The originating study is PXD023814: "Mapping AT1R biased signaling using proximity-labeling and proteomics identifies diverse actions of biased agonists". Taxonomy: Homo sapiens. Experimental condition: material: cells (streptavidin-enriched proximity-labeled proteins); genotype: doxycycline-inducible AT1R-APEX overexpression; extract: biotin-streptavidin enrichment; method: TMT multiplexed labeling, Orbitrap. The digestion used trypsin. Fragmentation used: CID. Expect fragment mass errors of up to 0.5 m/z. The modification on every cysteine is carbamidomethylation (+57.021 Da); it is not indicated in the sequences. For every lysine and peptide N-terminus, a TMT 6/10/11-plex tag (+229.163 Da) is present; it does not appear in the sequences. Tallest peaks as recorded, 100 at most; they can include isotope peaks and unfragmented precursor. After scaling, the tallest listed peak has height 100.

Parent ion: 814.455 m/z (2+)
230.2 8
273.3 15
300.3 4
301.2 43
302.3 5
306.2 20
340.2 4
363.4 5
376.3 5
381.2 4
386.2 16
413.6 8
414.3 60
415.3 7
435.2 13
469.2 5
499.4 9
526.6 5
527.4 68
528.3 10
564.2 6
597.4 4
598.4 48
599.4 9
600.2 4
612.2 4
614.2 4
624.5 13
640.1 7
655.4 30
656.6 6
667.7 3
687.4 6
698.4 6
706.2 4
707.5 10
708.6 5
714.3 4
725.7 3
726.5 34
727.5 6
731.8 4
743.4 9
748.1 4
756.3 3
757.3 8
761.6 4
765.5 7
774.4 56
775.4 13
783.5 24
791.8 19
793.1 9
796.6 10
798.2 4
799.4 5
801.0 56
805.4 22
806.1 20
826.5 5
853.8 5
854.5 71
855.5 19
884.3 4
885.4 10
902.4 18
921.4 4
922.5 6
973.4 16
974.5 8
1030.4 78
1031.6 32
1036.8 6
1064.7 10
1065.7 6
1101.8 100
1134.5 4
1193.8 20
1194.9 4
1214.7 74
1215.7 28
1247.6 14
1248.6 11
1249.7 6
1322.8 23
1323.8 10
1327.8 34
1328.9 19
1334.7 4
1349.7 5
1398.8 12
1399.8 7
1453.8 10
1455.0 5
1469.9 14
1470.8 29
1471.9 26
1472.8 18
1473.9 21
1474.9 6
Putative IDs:
1) AILAGAQPIEEMR - 99%
Calculated mass: 1626.8966 Da
Backbone bonds with an ion: 11 of 12
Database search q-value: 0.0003
Precursor neutral mass: 1626.895 Da
Order not shown by the fragments: P8-I9
Marked peaks:
y2 +MR: 306.2
y3 +E: 435.2
y4 +E: 564.2
y6 +PI: 774.4
y7 +Q: 902.4
y8 +A: 973.4
y9 +G: 1030.4
y11 +LA: 1214.7
y12 +I: 1327.8
b1 +A: 301.2
b2 +I: 414.3
b3 +L: 527.4
b4 +A: 598.4
b5 +G: 655.4
b6 +A: 726.5
b7 +Q: 854.5
b9 +PI: 1064.7
b10 +E: 1193.8
b11 +E: 1322.8
b12 +M: 1453.8
y6-H2O: 756.3
y6-NH3: 757.3
y7-NH3: 885.4
a1: 273.3
a2: 386.2
a3: 499.4
a9: 1036.8
precursor-H2O^2+: 805.4
b2 isotope: 415.3
b3 isotope: 528.3
b4 isotope: 599.4
b5 isotope: 656.6
b6 isotope: 727.5
y6 isotope: 775.4
b7 isotope: 855.5
y8 isotope: 974.5
y9 isotope: 1031.6
b9 isotope: 1065.7
b10 isotope: 1194.9
y11 isotope: 1215.7
b11 isotope: 1323.8
y12 isotope: 1328.9